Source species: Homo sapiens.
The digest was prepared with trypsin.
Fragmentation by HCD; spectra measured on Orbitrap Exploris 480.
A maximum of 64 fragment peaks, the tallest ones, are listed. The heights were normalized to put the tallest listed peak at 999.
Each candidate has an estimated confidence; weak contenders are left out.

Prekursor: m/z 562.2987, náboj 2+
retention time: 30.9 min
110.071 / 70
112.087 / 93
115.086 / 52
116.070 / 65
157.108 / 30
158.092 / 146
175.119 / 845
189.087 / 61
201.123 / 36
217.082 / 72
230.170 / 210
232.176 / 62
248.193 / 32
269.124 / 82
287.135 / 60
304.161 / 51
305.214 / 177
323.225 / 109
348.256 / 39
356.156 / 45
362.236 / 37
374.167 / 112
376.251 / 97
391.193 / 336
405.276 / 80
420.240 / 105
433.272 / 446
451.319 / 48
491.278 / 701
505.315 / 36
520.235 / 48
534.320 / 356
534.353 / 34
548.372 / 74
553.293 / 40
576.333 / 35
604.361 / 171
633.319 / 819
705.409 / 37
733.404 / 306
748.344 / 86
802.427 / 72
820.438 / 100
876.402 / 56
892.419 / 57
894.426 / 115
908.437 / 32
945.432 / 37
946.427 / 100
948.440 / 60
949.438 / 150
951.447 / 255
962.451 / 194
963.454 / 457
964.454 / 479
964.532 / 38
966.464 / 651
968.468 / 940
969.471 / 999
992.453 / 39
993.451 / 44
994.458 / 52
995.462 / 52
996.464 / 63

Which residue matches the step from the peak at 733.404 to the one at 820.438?
Here the gap is 87.034, a match for serine (S) with its residue mass of 87.032.

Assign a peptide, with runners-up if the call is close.
(+304.21)-ADLESQ(+0.98)R
Reliability: 0.99

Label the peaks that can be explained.
112.087 (imm R-NH3), 157.108 (y(1)-H2O), 158.092 (y(1)-NH3), 175.119 (y(1)), 287.135 (y(2)-NH3), 304.161 (y(2)), 305.214 (intact tag), 348.256 (a(1)), 374.167 (y(3)-NH3), 376.251 (b(1)), 391.193 (y(3)), 491.278 (b(2)), 520.235 (y(4)), 553.293 (precursor-H2O++), 604.361 (b(3)), 633.319 (y(5)), 705.409 (a(4)), 733.404 (b(4)), 748.344 (y(6)), 802.427 (b(5)-H2O), 820.438 (b(5))

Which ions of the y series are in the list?
y1, y2, y3, y4, y5 and y6.